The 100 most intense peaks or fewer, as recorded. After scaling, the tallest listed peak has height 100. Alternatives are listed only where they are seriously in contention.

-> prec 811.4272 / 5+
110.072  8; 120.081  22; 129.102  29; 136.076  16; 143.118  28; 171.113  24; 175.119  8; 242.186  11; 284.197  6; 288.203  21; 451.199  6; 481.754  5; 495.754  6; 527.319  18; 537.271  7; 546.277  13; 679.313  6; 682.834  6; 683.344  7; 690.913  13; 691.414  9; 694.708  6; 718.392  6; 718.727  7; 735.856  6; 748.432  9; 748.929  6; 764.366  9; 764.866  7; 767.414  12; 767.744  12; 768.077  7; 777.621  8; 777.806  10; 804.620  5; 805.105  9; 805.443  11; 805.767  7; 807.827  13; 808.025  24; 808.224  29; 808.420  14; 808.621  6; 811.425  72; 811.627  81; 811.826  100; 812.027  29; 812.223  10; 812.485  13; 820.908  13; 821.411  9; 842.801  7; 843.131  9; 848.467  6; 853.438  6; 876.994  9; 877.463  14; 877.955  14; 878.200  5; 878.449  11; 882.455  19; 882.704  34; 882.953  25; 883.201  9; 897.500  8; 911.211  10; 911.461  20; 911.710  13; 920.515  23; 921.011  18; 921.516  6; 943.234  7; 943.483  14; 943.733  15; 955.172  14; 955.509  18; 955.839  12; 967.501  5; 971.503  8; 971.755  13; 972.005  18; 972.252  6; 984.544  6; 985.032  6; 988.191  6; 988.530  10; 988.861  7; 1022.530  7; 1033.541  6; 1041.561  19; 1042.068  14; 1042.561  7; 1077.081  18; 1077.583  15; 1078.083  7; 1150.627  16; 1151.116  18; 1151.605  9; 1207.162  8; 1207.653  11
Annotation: y1 +R (175.119) | y2 +L (288.203) | y8 (1041.561) | y11++ +ILL (690.913) | y12++ +D (748.432) | y14++ +EK (876.994) | y15++ +S (920.515) | y16++ +Q (984.544) | y17+++ +N (694.708) | y18++ +A (1077.081) | y18+++ (718.392) | y19++ +F (1150.627) | y19+++ (767.414) | y20++ +L (1207.162) | y20+++ (805.105) | y21+++ +L (842.801) | y23+++ +C[Propionamide]Y (955.172) | y24+++ +V (988.191) | b2 +AV (171.113) | b3 +L (284.197) | b5 +KD (527.319) | b8 +PND (853.438) | b9++ +H (495.754) | b12++ +TVC[Propionamide] (682.834) | b13++ +Y (764.366) | b14++ +L (820.908) | b10-H2O++ (537.271) | a2 (143.118) | p-H2O^5 (807.827) | p-NH3^5 (808.025) | p^5 (811.425) | int(LK) (242.186) | int(C[Propionamide]YL) (451.199) | Imm-H (110.072) | Imm-F (120.081) | Imm-Y (136.076) | y11++ isotope (691.414) | y18+++ isotope (718.727) | y12++ isotope (748.929) | b13++ isotope (764.866) | y19+++ isotope (767.744) | y19+++ 2nd isotope (768.077) | y20+++ isotope (805.443) | p-NH3^5 isotope (808.224) | p-NH3^5 2nd isotope (808.420) | p-NH3^5 3rd isotope (808.621) | p^5 isotope (811.627) | p^5 2nd isotope (811.826) | p^5 3rd isotope (812.027) | b14++ isotope (821.411) | y21+++ isotope (843.131) | y15++ isotope (921.011) | y15++ 2nd isotope (921.516) | y23+++ isotope (955.509) | y23+++ 2nd isotope (955.839) | y24+++ isotope (988.530) | y24+++ 2nd isotope (988.861) | y8 isotope (1042.561) | y18++ isotope (1077.583) | y18++ 2nd isotope (1078.083) | y20++ isotope (1207.653)
Candidates:
1) AVLKDPNDHTVC[Propionamide]YLLFANQSEKDILLRPELEELR | 0.90
Modified residues: propionamide on C12
Calculated monoisotopic mass: 4052.1041 Da
Error: -1.1 ppm
Matched intensity: 68%
Species: Mus musculus
Order not shown by the fragments: A1-V2, K4-D5, P6-D8, E21-K22, R27-E32

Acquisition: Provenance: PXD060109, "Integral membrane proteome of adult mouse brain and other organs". In terms of species, the sample is from Mus musculus. Sample conditions: genotype: wild type; material: intestine; extract: integral membrane fraction (carbonate-extracted); time: adult. The peptides come from proteins digested with trypsin.